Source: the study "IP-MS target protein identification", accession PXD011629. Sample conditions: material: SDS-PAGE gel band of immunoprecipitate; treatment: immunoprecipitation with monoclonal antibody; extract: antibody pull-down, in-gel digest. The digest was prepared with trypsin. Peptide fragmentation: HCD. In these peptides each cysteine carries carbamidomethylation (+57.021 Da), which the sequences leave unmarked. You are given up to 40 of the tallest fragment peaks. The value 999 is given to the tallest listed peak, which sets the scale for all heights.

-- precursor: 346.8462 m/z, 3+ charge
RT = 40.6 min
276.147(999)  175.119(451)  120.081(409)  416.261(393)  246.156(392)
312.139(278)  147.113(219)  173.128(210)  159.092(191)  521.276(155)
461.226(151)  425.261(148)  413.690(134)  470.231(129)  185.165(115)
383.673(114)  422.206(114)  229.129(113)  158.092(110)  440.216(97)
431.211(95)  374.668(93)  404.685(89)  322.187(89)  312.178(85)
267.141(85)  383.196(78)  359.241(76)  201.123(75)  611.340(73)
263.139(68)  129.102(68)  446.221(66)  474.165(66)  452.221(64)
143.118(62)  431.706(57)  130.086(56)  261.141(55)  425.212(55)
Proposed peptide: FDSSVSGAIR - 0.50; else KGCFEGALR as its M+1 isotope - 0.35
Precursor neutral mass: 1037.517 Da
Identified fragments (best match): 175.12 -> y(1), 359.24 -> y(3), 416.26 -> y(4), 446.22 -> y(9)²⁺, 158.09 -> y(1)-NH3, 120.08 -> Imm-F